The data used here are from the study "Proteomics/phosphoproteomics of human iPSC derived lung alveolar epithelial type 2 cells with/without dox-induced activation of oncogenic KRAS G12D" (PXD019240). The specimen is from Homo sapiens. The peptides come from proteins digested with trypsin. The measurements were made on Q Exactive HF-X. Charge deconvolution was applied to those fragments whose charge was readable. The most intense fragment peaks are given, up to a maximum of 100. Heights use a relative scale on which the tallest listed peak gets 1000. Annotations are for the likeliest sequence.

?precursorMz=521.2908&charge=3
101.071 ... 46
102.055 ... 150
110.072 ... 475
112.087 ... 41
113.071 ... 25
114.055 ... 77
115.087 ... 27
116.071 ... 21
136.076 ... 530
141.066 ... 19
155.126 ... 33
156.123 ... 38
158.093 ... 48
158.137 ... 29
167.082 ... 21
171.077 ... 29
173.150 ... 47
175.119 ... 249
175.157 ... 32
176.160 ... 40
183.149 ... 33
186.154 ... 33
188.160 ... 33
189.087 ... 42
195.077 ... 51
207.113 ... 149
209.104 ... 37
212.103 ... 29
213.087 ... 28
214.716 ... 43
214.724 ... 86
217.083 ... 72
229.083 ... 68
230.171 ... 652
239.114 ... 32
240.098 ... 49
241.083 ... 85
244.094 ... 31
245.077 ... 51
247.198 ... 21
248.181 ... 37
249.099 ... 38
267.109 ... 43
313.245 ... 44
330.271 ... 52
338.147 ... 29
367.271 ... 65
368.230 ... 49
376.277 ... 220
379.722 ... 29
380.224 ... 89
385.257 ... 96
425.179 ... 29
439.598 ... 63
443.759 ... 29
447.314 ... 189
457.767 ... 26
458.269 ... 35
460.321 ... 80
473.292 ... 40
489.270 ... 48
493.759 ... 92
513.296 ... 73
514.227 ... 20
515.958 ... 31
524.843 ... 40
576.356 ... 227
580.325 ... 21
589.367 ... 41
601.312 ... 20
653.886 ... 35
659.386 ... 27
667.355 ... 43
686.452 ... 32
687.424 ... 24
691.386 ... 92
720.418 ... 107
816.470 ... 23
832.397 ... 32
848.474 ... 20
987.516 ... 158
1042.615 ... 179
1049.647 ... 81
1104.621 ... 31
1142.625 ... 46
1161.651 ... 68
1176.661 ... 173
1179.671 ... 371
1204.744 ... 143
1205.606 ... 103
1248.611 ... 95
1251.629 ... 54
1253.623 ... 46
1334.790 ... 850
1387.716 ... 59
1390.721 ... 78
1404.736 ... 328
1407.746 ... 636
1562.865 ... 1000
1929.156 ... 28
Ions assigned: E immonium at 102.06; R-NH3 immonium at 112.09; b1 at 114.06; b2 at 229.08; cleaved tag at 230.17; y1 at 376.28; y2 at 447.31; b6++ at 493.76; b4 at 514.23; y3 at 576.36; y4 at 691.39; y6 at 1204.74
Proposed peptides:
- [+42.0106]-ADERK[+229.1629]DEAK[+229.1629] - 0.90
Modifications: acetylation on the N-terminus, a TMT 6/10/11-plex tag on K5 and a TMT 6/10/11-plex tag on K9 | Formula: C60[13C]8H114N16[15N]2O23 | Monoisotopic mass: 1560.8513 Da | Share of listed intensity explained: 19% | Backbone bonds with an ion: 8 of 8 | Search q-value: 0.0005 | Protein: Microtubule-associated protein 2 (MAP2, P11137) | Precursor neutral mass: 1560.851 Da | Residues whose order the peaks leave open: none